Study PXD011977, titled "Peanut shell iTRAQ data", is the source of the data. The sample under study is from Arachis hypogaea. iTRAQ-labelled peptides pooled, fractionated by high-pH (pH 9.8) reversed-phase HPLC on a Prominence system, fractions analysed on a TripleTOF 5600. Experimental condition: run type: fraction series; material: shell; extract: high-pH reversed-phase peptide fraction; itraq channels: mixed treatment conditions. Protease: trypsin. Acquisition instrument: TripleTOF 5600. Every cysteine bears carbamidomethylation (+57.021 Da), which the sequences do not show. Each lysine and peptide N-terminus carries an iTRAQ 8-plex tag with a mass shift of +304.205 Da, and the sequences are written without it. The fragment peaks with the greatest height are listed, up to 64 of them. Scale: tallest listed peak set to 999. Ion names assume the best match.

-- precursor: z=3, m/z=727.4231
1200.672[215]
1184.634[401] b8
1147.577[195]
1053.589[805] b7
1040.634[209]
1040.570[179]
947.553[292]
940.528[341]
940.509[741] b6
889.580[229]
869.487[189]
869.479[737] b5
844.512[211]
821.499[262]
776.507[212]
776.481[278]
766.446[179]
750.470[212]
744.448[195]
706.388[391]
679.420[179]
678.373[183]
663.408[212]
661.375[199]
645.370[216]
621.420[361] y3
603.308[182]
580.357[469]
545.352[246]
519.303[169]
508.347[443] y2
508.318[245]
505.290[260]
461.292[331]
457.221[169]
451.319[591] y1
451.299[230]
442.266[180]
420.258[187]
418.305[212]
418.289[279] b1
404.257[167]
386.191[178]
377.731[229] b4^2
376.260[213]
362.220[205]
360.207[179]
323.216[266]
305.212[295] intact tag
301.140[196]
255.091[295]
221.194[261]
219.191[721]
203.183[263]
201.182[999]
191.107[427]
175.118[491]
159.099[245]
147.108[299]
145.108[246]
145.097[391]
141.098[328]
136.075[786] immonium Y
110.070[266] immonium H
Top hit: LHAQN[Deamidated]AIMLYVLGK - 95%
Modifications: deamidation on N5; Monoisotopic mass: 2179.2649 Da; Share of listed intensity explained: 30%; Cleavages seen: 9 of 13; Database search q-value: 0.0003; Protein: ornithine carbamoyltransferase (Ahy_B06g086135, A0A444YWV9); Protein's organism: Arachis hypogaea; Neutral mass: 2179.247 Da; Stretches of unproven order: H2-Q4, L9-V11